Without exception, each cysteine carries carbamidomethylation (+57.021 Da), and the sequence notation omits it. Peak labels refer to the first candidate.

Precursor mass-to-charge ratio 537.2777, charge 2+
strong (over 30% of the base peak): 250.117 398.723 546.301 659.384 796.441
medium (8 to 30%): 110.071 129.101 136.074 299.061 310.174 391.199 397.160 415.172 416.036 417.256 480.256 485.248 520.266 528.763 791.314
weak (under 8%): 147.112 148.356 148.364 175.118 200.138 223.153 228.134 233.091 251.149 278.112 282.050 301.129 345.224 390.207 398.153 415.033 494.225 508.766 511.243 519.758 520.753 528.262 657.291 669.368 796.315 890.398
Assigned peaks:
- H immonium, 110.071
- Y immonium, 136.074
- y(1), 175.118
- HI-CO internal, 223.153
- a(2), 250.117
- HI internal, 251.149
- b(2), 278.112
- YH internal, 301.129
- y(5)-NH3(2+), 390.207
- b(3)-H2O, 397.160
- b(3)-NH3, 398.153
- y(5)(2+), 398.723
- b(3), 415.172
- y(2), 417.256
- y(6)(2+), 480.256
- b(4), 528.262
- precursor-NH3(2+), 528.763
- y(3), 546.301
- b(5), 657.291
- y(4), 659.384
- y(5), 796.441
ID: NYHIEK[GG]R
Confidence: 99%
Other candidates: n/a
Mods: a diglycine remnant of ubiquitin on K6
Molecular formula: C46H72N16O14
Theoretical neutral mass: 1072.5414 Da
Matched intensity: 72%
Protein match: Titin (Ttn, A2ASS6)
Residues whose order the peaks leave open: none

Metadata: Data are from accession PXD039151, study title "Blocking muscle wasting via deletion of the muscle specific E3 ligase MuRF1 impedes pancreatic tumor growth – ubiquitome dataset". Source organism: Mus musculus. Experimental condition: material: tibialis anterior muscle (pooled); extract: diGly (K-ε-GG) ubiquitin remnant peptide enrichment. Digestion of the proteins employed trypsin. Spectra from Orbitrap Fusion Lumos, fragmentation method HCD.